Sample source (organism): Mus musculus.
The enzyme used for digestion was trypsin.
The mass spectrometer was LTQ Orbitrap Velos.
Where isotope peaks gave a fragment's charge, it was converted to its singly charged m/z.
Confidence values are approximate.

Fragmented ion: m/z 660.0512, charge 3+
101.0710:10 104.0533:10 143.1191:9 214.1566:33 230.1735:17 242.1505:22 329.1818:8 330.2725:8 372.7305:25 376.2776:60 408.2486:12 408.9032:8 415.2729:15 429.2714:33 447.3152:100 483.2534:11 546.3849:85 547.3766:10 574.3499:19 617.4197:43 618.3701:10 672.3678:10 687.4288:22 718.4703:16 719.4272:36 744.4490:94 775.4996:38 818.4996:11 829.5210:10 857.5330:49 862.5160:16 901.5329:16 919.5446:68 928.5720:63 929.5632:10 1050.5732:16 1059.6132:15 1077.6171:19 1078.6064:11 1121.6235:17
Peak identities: 104.0533 is immonium M | 230.1735 is intact tag | 242.1505 is GIA internal | 329.1818 is GTAV internal | 330.2725 is a1+ | 372.7305 is b5++ | 376.2776 is y1+ | 429.2714 is b6++ | 447.3152 is y2+ | 546.3849 is y3+ | 617.4197 is y4+ | 672.3678 is b12-H2O++ | 687.4288 is b4+ | 718.4703 is y5+ | 744.4490 is b5+ | 775.4996 is y6+ | 857.5330 is b6+ | 862.5160 is y7+ | 901.5329 is y8-H2O+ | 919.5446 is y8+ | 928.5720 is b7+ | 1059.6132 is b8+ | 1121.6235 is y10+
Sequence: K(tmt)SEIGIAMGSGTAVAK(tmt), 70%; or (tmt)-KSEIGIAMGSGTAVAK(tmt), 25%
The fragments leave the site open.
Precursor neutral mass: 1977.132 Da